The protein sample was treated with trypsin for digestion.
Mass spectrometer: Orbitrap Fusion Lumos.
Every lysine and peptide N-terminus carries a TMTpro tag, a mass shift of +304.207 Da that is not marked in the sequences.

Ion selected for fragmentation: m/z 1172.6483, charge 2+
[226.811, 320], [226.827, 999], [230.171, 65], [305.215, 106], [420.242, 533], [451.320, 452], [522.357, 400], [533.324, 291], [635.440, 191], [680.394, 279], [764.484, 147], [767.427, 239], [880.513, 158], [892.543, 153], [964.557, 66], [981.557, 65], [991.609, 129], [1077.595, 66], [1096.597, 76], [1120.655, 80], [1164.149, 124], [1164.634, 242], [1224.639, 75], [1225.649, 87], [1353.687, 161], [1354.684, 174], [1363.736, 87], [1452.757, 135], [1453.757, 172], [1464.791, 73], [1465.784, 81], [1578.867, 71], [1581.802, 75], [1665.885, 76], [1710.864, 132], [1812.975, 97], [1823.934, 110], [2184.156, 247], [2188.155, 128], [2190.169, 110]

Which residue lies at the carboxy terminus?
Lysine (K).

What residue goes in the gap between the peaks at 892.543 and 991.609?
Gap of 99.066 observed, consistent with residue mass 99.068 for valine (V).

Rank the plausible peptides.
#1 DIFSLTNEEVQELAK - firm, 99%

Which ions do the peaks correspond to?
451.320 is y1 | 522.357 is y2 | 635.440 is y3 | 764.484 is y4 | 892.543 is y5 | 991.609 is y6 | 1120.655 is y7 | 1363.736 is y9 | 1464.791 is y10 | 420.242 is b1 | 533.324 is b2 | 680.394 is b3 | 767.427 is b4 | 880.513 is b5 | 981.557 is b6 | 1224.639 is b8 | 1353.687 is b9 | 1452.757 is b10 | 1077.595 is b7-H2O | 305.215 is tag ion | 1225.649 is b8 13C | 1354.684 is b9 13C | 1453.757 is b10 13C | 1465.784 is y10 13C

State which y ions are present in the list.
y1, y2, y3, y4, y5, y6, y7, y9 and y10.

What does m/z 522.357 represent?
m/z 522.357 is due to y2, that is, the last 2 residues (AK), charge 1+.

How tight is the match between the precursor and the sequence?
A theoretical m/z of 1172.6482 puts the error at +0.1 ppm.

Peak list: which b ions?
b1, b2, b3, b4, b5, b6, b8, b9 and b10.